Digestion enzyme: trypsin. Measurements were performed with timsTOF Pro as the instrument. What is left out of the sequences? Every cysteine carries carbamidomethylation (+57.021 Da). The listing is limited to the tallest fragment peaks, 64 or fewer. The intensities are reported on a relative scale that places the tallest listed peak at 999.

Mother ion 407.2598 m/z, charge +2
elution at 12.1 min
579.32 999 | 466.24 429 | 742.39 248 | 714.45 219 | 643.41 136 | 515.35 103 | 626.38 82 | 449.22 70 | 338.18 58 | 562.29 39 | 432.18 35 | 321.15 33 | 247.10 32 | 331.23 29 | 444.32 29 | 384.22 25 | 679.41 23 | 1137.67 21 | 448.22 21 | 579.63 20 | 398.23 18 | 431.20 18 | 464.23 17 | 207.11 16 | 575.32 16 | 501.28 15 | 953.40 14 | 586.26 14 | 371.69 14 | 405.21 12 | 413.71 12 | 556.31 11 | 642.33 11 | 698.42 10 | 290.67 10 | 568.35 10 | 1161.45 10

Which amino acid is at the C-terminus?
K, lysine.

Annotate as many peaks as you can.
331.23 -> y3; 384.22 -> int AQAI; 444.32 -> y4; 515.35 -> y5; 626.38 -> y6-17; 643.41 -> y6; 714.45 -> y7

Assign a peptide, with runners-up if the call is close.
VAQAILAK
Confidence: high
Other possibilities: -

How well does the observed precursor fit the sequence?
By calculation the m/z is 407.2633, which means an error of -8.5 ppm.

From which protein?
Uncharacterized protein (PDIGIT_LOCUS13697, A0A9W4XQG9), residues 95 to 102.

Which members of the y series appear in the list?
y3, y4, y5, y6 and y7.